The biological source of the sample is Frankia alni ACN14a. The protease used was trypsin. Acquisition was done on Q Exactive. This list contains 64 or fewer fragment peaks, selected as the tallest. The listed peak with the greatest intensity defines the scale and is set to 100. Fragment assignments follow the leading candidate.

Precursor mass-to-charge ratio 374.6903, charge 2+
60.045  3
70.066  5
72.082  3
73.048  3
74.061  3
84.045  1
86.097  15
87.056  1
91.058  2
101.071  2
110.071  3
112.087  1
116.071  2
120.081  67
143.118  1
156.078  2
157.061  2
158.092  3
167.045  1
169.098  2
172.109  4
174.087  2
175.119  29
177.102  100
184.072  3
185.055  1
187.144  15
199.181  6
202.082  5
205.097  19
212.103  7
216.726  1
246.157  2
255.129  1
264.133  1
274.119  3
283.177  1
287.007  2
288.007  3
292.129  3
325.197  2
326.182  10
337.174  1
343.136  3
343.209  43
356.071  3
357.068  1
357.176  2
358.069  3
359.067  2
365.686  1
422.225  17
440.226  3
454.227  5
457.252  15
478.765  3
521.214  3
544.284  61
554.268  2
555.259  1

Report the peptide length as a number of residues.
Length: 7 residues.

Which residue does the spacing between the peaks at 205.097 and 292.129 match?
The gap equals 87.032 and corresponds to serine (S), which has a residue mass of 87.032.

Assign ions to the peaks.
y1+ +R 175.119
y2+ +A 246.157
y3+ +P 343.209
y4+ +N 457.252
y5+ +S 544.284
b2+ +GF 205.097
b3+ +S 292.129
y1-NH3+ 158.092
y3-H2O+ 325.197
y3-NH3+ 326.182
y4-NH3+ 440.226
y6-H2O++ 337.174
b3-H2O+ 274.119
a2+ 177.102
a3+ 264.133
prec-H2O++ 365.686
internal PA 169.098
internal SN-CO 174.087
internal SN-H2O 184.072
internal SN 202.082
internal NP 212.103
imm S 60.045
imm P 70.066
imm N 87.056
imm R-NH3 112.087
imm F 120.081

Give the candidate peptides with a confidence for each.
GFSNPAR
Confidence: very strong

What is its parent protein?
Large ribosomal subunit protein uL15 (rplO, Q0RRQ2), residues 95 to 101.

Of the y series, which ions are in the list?
y1, y2, y3, y4 and y5.